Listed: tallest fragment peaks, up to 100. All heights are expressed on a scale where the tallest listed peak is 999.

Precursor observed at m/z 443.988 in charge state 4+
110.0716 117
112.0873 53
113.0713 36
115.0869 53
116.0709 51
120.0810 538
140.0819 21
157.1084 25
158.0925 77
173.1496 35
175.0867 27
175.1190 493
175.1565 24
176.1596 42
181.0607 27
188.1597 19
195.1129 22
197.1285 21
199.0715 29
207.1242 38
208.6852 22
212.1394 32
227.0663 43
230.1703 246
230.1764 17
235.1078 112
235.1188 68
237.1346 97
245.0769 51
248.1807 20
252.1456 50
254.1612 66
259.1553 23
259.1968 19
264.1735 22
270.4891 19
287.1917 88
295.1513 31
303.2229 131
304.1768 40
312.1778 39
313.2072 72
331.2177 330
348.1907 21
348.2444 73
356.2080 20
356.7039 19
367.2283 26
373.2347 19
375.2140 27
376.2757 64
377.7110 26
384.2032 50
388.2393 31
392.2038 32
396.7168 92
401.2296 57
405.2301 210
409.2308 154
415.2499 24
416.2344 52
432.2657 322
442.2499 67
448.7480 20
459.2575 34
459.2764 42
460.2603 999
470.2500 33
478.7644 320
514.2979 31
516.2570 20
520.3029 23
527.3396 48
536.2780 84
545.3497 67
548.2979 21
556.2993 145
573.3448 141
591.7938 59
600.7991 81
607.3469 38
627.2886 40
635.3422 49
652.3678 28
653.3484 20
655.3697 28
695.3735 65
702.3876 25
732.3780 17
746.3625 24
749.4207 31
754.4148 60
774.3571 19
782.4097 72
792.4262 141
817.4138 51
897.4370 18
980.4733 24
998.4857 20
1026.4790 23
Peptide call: [+229.1629]-TEIEDFPRFPHR (high)
Mods: a TMT 6/10/11-plex tag on the N-terminus
Monoisotopic mass: 1771.9209 Da
Intensity explained: 73%
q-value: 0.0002
From protein: Beta-hexosaminidase subunit alpha (HEXA, P06865)
Observed mass: 1771.923 Da
Residues whose order the peaks leave open: none
Fragment ions: y1+ 175.1190, y2+ 312.1778, y3+ 409.2308, y4+ 556.2993, y5++ 356.7039, y6++ 405.2301, y6+++ 270.4891, y7++ 478.7644, y8++ 536.2780, y9++ 600.7991, b1+ 331.2177, b2+ 460.2603, b3+ 573.3448, b4+ 702.3876, b5+ 817.4138, y1-H2O+ 157.1084, y1-NH3+ 158.0925, y2-NH3+ 295.1513, y3-NH3+ 392.2038, y5-NH3+ 695.3735, y5-NH3++ 348.1907, y6-NH3+ 792.4262, y6-NH3++ 396.7168, y7-NH3++ 470.2500, y9-H2O++ 591.7938, b2-H2O+ 442.2499, a1+ 303.2229, a2+ 432.2657, a3+ 545.3497, int. PH-CO 207.1242, int. ED-H2O 227.0663, int. PH 235.1188, int. ED 245.0769, int. PR 254.1612, int. RF 304.1768, int. FPR 401.2296, int. DFPR 516.2570, int. FPRF 548.2979, int. PRFPH 635.3422, imm. H 110.0716, imm. R-NH3 112.0873, imm. F 120.0810, intact tag 230.1703

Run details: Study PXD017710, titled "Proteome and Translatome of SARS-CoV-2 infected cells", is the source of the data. Sampled organism(s): Homo sapiens. Conditions of this sample: run type: fraction series; material: cells; fraction: 4. Proteins were proteolysed with trypsin. These are HCD spectra acquired on Q Exactive HF.